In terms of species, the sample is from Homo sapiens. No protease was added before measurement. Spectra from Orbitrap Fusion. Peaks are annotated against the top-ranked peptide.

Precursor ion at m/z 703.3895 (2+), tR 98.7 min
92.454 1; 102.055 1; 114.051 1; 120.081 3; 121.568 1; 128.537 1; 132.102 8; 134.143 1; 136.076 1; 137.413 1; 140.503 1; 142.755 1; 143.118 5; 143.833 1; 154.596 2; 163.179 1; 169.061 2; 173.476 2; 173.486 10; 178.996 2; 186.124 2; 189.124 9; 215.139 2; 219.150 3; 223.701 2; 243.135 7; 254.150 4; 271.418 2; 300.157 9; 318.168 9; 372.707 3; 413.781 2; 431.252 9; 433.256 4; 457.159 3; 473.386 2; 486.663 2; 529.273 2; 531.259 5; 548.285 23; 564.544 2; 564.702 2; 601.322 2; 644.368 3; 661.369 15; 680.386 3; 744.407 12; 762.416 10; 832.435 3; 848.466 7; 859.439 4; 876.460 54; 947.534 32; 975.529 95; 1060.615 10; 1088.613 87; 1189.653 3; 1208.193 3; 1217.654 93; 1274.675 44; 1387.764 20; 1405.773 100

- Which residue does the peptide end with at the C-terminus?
  L/I = leucine or isoleucine.

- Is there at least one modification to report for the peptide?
  Nope.

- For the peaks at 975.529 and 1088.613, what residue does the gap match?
  Gap: 113.084 | Match: leucine or isoleucine (L/I) | Residue mass: 113.084

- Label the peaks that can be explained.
  132.10	y1 +I
189.12	y2 +G
318.17	y3 +E
431.25	y4 +L
644.37	y6 +NV
433.26	b3 +RIY
548.29	b4 +D
661.37	b5 +I
762.42	b6 +T
876.46	b7 +N
975.53	b8 +V
1088.61	b9 +L
1217.65	b10 +E
1274.68	b11 +G
300.16	y3-18
531.26	b4-17
744.41	b6-18
372.71	b6-18^2
859.44	b7-17
848.47	a7
947.53	a8
1060.62	a9
1405.77	prec
215.14	IT internal
243.14	LE internal
102.06	E immonium
136.08	Y immonium

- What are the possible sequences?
  RIYDITNVLEGI, confident, 99%